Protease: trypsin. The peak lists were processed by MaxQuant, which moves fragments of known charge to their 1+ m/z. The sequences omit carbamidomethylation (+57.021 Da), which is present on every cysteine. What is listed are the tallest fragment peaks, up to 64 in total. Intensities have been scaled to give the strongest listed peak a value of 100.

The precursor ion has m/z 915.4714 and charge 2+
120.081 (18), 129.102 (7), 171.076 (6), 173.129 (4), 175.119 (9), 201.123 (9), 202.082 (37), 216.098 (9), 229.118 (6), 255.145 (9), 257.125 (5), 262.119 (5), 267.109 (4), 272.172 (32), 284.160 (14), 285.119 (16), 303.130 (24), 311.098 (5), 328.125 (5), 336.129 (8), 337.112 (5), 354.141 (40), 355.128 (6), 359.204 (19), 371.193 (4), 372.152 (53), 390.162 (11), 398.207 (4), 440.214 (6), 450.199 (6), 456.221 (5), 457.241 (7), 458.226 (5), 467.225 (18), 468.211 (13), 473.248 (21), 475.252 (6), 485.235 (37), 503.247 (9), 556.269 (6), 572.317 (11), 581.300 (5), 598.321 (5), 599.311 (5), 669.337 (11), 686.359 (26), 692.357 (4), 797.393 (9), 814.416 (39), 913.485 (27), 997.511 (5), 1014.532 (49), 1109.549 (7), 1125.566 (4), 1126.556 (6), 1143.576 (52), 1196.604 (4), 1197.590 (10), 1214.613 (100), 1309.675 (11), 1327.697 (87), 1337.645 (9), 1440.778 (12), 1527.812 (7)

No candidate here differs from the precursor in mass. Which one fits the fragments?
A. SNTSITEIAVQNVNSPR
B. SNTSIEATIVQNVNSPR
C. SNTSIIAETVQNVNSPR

Answer: C, SNTSIIAETVQNVNSPR. Counting the matched b and y ions gives 16 for A, 16 for B and 19 for C.

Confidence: 99%
Annotation: 175.119 y1; 272.172 y2; 359.204 y3; 473.248 y4; 572.317 y5; 686.359 y6; 814.416 y7; 913.485 y8; 457.241 y8²⁺; 1014.532 y9; 1143.576 y10; 1214.613 y11; 1327.697 y12; 1440.778 y13; 1527.812 y14; 202.082 b2; 303.130 b3; 390.162 b4; 503.247 b5; 255.145 y2-NH3; 456.221 y4-NH3; 669.337 y6-NH3; 797.393 y7-NH3; 997.511 y9-NH3; 1125.566 y10-H2O; 1196.604 y11-H2O; 1197.590 y11-NH3; 1309.675 y12-H2O; 285.119 b3-H2O; 372.152 b4-H2O; 485.235 b5-H2O; 598.321 b6-H2O; 475.252 a5; 173.129 int(SI-CO); 201.123 int(SI); 216.098 int(NT); 398.207 int(VNSP); 458.226 int(ETVQ)